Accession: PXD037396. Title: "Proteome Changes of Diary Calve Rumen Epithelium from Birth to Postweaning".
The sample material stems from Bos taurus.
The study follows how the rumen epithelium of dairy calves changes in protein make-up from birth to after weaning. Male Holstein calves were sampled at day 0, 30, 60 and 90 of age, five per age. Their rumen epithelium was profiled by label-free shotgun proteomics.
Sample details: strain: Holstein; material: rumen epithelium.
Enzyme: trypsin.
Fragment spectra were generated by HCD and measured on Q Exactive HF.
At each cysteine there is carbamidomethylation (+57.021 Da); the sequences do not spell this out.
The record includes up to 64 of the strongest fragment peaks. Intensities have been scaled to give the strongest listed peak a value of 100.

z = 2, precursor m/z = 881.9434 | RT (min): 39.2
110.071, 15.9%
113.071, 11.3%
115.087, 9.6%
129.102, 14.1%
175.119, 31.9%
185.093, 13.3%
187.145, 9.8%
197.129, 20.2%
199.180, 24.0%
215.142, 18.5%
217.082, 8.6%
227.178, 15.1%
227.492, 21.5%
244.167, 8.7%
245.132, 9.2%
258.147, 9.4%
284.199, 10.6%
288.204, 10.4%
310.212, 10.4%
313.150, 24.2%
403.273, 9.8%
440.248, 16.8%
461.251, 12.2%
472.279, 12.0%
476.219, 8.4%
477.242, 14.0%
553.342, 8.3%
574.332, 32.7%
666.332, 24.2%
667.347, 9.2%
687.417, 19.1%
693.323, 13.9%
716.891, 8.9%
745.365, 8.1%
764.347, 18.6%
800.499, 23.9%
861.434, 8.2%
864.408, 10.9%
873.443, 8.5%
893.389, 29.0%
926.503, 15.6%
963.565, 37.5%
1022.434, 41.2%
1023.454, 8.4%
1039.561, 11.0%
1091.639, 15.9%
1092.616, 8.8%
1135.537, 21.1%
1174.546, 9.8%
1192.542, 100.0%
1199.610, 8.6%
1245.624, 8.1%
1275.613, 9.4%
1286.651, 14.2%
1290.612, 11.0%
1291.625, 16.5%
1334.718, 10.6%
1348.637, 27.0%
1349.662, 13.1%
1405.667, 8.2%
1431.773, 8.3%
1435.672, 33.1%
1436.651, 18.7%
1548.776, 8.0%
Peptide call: LTLSGVGLEEASETGSGR
Assignment confidence: 0.99
Formula: C72H123N21O30; Error: -1.3 ppm; Backbone bonds with an ion: 12 of 17; Protein's organism: Bos taurus; Observed mass: 1761.872 Da; Residues whose order the peaks leave open: L1-T2, S12-E13, T14-G17
Annotated peaks: 175.119 (y1), 187.145 (a2), 197.129 (b2-H2O), 215.142 (b2), 258.147 (internal LSG), 310.212 (b3-H2O), 472.279 (b5), 477.242 (y5), 553.342 (b6-H2O), 693.323 (y7), 764.347 (y8), 873.443 (precursor-NH3^2), 893.389 (y9), 1022.434 (y10), 1135.537 (y11), 1174.546 (y12-H2O), 1192.542 (y12), 1286.651 (b13), 1291.625 (y13), 1348.637 (y14), 1435.672 (y15), 1548.776 (y16)
Probably co-isolated: SEDPDQQYLILNTAR (2+), giving 217.082 (b2), 461.251 (y4), 574.332 (y5), 687.417 (y6), 800.499 (y7), 963.565 (y8), 1334.718 (y11)